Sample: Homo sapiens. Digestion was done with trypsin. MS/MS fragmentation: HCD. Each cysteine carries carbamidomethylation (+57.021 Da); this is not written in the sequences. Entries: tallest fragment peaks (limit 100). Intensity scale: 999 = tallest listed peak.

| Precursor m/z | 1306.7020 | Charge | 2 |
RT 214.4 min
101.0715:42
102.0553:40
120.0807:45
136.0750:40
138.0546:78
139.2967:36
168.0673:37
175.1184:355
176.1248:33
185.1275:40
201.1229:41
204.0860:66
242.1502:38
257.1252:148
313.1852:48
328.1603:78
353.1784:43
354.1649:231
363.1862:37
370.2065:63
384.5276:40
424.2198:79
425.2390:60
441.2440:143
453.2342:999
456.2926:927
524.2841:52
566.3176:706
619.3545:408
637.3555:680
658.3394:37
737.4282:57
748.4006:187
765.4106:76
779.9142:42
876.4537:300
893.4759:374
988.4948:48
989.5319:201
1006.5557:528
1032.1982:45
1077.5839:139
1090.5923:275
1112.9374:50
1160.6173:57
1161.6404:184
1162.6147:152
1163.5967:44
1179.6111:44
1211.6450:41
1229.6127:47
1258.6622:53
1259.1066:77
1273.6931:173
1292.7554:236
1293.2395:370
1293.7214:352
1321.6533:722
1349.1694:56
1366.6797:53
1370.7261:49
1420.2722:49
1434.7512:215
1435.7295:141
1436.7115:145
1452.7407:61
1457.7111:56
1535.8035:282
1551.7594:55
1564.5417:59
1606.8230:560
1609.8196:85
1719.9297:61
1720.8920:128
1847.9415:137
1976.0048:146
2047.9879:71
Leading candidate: [Gln->pyro-Glu]-QLEVLAQQIATLCATLQEYPAIR
Posterior probability: 99%
Modifications: cyclisation to pyroglutamate on the N-terminus; Elemental formula: C116H190N30O36S; Theoretical neutral mass: 2611.3680 Da; Matched intensity: 75%; Bond coverage: 18 of 22; Protein: Syntaxin-binding protein 2 (STXBP2, Q15833); Organism: Homo sapiens; Measured neutral mass: 2611.389 Da
Ions assigned: 453.2342 b4, 456.2926 y4, 1321.6533 y11, 566.3176 b5, 637.3555 b6, 1606.8230 y14, 1006.5557 b9, 619.3545 y5, 893.4759 b8, 175.1184 y1, 876.4537 y7, 1535.8035 y13, 1090.5923 y9, 354.1649 b3, 1434.7512 y12, 989.5319 y8, 748.4006 y6, 1161.6404 y10, 1273.6931 b12-H2O, 257.1252 QQ internal, 1976.0048 y17, 441.2440 LAQQ internal, 1077.5839 b10, 1847.9415 y16, 328.1603 AQQ internal, 765.4106 b7, 370.2065 QQI internal, 1719.9297 y15, 425.2390 a4, 1160.6173 b11-H2O, 313.1852 LAQ internal, 101.0715 Imm-Q, 102.0553 Imm-E, 185.1275 LA internal, 136.0750 Imm-Y, 242.1502 QI internal